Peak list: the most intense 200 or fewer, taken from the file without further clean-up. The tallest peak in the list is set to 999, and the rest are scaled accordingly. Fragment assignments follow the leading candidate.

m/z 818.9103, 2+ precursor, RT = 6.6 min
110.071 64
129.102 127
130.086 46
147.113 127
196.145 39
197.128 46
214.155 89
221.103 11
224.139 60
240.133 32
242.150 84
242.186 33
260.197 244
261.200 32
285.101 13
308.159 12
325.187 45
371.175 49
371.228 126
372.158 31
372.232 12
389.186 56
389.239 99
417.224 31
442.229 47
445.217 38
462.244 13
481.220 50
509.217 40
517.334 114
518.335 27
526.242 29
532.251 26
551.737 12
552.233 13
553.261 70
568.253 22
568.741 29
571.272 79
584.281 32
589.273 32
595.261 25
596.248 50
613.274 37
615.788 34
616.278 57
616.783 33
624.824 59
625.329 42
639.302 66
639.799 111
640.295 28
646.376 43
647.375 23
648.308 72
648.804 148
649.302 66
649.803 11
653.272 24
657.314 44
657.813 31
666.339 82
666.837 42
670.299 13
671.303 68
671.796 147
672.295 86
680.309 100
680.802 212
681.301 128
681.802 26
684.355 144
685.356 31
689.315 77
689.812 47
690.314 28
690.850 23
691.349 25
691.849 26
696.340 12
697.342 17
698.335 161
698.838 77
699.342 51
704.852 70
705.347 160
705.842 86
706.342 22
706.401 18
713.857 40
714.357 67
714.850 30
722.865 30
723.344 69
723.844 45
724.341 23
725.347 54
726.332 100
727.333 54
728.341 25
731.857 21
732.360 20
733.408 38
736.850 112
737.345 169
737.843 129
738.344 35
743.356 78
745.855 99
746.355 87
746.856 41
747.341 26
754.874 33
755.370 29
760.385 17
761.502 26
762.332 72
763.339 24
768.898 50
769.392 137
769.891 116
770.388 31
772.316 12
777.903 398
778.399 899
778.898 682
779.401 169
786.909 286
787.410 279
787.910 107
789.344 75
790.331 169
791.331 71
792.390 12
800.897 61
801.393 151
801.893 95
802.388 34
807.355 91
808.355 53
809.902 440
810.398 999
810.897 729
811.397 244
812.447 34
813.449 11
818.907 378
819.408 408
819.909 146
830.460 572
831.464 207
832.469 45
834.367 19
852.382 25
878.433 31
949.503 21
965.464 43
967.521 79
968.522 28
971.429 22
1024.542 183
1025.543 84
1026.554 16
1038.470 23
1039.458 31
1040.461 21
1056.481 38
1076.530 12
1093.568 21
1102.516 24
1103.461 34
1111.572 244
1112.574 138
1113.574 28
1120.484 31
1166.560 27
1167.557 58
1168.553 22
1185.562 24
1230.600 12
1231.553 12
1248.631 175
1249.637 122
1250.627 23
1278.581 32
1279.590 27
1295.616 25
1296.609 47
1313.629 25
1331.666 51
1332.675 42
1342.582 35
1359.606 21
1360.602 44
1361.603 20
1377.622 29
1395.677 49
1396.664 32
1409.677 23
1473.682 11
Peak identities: 147.113 (y1+ +K) | 260.197 (y2+ +I) | 389.239 (y3+ +E) | 517.334 (y4+ +K) | 646.376 (y5+ +E) | 733.408 (y6+ +S) | 830.460 (y7+ +P) | 967.521 (y8+ +H) | 1024.542 (y9+ +G) | 1111.572 (y10+ +S) | 1248.631 (y11+ +H) | 624.824 (y11++) | 1395.677 (y12+ +M(+15.99)) | 698.335 (y12++) | 754.874 (y13++ +L) | 242.150 (b2+ +QL) | 389.186 (b3+ +M(+15.99)) | 526.242 (b4+ +H) | 613.274 (b5+ +S) | 670.299 (b6+ +G) | 807.355 (b7+ +H) | 1120.484 (b10+ +PSE) | 1377.622 (b12+ +KE) | 689.315 (b12++) | 745.855 (b13++ +I) | 129.102 (y1-H2O+) | 130.086 (y1-NH3+) | 242.186 (y2-H2O+) | 371.228 (y3-H2O+) | 812.447 (y7-H2O+) | 949.503 (y8-H2O+) | 1093.568 (y10-H2O+) | 1331.666 (y12-CH4SO+) | 666.339 (y12-CH4SO++) | 224.139 (b2-H2O+) | 325.187 (b3-CH4SO+) | 371.175 (b3-H2O+) | 372.158 (b3-NH3+) | 462.244 (b4-CH4SO+) | 509.217 (b4-NH3+) | 595.261 (b5-H2O+) | 596.248 (b5-NH3+) | 653.272 (b6-NH3+) | 743.356 (b7-CH4SO+) | 789.344 (b7-H2O+) | 790.331 (b7-NH3+) | 1056.481 (b10-CH4SO+) | 1103.461 (b10-NH3+) | 551.737 (b10-H2O++) | 552.233 (b10-NH3++) | 1231.553 (b11-NH3+) | 615.788 (b11-H2O++) | 616.278 (b11-NH3++) | 1313.629 (b12-CH4SO+) | 1359.606 (b12-H2O+) | 1360.602 (b12-NH3+) | 680.309 (b12-H2O++) | 680.802 (b12-NH3++) | 1473.682 (b13-NH3+) | 736.850 (b13-H2O++) | 737.345 (b13-NH3++) | 214.155 (a2+) | 786.909 (prec-CH4SO++) | 809.902 (prec-H2O++) | 810.398 (prec-NH3++) | 818.907 (prec++) | 285.101 (int. M(+15.99)H) | 442.229 (int. PSEK) | 571.272 (int. PSEKE) | 684.355 (int. PSEKEI) | 110.071 (imm. H) | 261.200 (y2+ M+1) | 372.232 (y3-H2O+ M+1) | 518.335 (y4+ M+1) | 616.783 (b11-NH3++ M+1) | 625.329 (y11++ M+1) | 647.375 (y5+ M+1) | 666.837 (y12-CH4SO++ M+1) | 681.301 (b12-NH3++ M+1) | 681.802 (b12-NH3++ M+2) | 685.356 (int. PSEKEI M+1) | 689.812 (b12++ M+1) | 690.314 (b12++ M+2) | 698.838 (y12++ M+1) | 699.342 (y12++ M+2) | 737.843 (b13-NH3++ M+1) | 738.344 (b13-NH3++ M+2) | 746.355 (b13++ M+1) | 746.856 (b13++ M+2) | 755.370 (y13++ M+1) | 787.410 (prec-CH4SO++ M+1) | 787.910 (prec-CH4SO++ M+2) | 791.331 (b7-NH3+ M+1) | 808.355 (b7+ M+1) | 810.897 (prec-NH3++ M+1) | 811.397 (prec-NH3++ M+2) | 813.449 (y7-H2O+ M+1) | 819.408 (prec++ M+1) | 819.909 (prec++ M+2) | 831.464 (y7+ M+1) | 832.469 (y7+ M+2) | 968.522 (y8+ M+1) | 1025.543 (y9+ M+1) | 1026.554 (y9+ M+2) | 1112.574 (y10+ M+1) | 1113.574 (y10+ M+2) | 1249.637 (y11+ M+1) | 1332.675 (y12-CH4SO+ M+1) | 1361.603 (b12-NH3+ M+1)
Proposed peptide: QLM(+15.99)HSGHPSEKEIK
Certainty: firm
Formula: C69H113N21O23S; Precursor error: +1.3 ppm; Intensity explained: 65%; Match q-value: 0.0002; Protein match: Spectrin beta chain, non-erythrocytic 1 (SPTBN1, Q01082); Protein positions: 914-927; Observed mass: 1635.806 Da

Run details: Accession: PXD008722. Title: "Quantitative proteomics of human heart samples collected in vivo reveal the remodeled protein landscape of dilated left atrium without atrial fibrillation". This sample is of Homo sapiens origin. Sample details: material: right atrium biopsy; clinical group: mitral valve regurgitation; fraction: 9. Proteins were cut into peptides with trypsin. Instrument and fragmentation method: Q Exactive, HCD.